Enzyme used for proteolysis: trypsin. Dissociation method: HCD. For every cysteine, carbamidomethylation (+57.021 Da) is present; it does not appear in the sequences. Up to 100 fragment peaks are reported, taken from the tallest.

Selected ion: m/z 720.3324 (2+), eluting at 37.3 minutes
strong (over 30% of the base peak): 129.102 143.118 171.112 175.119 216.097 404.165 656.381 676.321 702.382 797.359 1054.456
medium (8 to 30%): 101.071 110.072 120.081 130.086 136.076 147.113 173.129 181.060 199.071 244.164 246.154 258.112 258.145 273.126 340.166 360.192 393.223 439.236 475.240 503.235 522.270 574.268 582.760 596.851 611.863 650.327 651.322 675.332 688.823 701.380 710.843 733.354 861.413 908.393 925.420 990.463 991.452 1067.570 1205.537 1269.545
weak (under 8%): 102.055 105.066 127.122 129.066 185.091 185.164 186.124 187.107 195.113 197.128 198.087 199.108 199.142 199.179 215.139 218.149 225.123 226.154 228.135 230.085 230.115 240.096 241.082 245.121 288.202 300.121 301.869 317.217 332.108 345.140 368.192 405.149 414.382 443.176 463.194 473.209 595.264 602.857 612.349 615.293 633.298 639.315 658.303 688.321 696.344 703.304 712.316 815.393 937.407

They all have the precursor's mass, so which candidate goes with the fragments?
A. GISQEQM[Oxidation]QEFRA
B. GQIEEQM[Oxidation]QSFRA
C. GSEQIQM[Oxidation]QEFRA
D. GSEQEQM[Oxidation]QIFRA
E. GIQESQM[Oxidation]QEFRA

A, which is GISQEQM[Oxidation]QEFRA. b and y ions matched: 10 for A, 2 for B, 6 for C, 2 for D and 8 for E.

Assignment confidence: confident, 99%
Peak identities:
101.07,immonium Q
102.06,immonium E
120.08,immonium F
143.12,a2
171.11,b2
246.15,y2
258.15,b3
345.14,internal SQE
368.19,b4-H2O
393.22,y3
522.27,y4
582.76,y9-H2O 2+
633.30,y5-NH3
650.33,y5
797.36,y6
908.39,y7-NH3
925.42,y7
990.46,y8-CH4SO
1054.46,y8
1269.55,y10